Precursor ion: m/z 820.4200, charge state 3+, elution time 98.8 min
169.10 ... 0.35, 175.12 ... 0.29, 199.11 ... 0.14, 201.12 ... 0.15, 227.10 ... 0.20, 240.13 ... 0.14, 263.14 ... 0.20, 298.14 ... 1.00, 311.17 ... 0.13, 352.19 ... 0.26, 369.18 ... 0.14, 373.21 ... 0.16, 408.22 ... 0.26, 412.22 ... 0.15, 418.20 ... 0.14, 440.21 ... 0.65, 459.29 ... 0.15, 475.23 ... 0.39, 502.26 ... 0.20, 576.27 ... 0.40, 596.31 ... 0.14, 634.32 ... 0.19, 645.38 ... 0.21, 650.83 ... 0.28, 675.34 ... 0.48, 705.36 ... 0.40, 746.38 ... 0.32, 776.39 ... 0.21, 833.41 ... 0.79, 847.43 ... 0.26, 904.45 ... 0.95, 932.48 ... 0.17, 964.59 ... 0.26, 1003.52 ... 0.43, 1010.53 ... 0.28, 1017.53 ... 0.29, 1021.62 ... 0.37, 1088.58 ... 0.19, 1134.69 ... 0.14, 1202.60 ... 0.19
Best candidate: AAPAEPPAAAPEALNALASAVTGGGER
Certainty: 0.99
Formula: C105H171N31O37
Theoretical neutral mass: 2458.2452 Da
Share of listed intensity explained: 75%
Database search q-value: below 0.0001
From protein: Uncharacterized protein (MXAN_2598, Q1D956)
Residues the ladder does not order: A1-P3, P11-L14, N15-A16, G24-E26
Peaks accounted for:
int(PAE)	298.14
y10	904.45
y9	833.41
b5	440.21
y7	675.34
y6	576.27
b8	705.36
y5	475.23
int(AP)	169.10
y8	746.38
y11	1017.53
y1	175.12
y22^2+	1010.53
int(PPAAA)	408.22
b10	847.43
b9	776.39
int(EP)	227.10
y13	1202.60
b7	634.32
int(VT)	201.12
a5	412.22
int(EP-CO)	199.11
b3	240.13
int(PEALNA)	596.31
y4	418.20
int(APAE)	369.18
b4	311.17

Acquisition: Taxon: Myxococcus xanthus DK 1622. Digestion of the proteins employed trypsin. For these measurements the instrument was Q Exactive.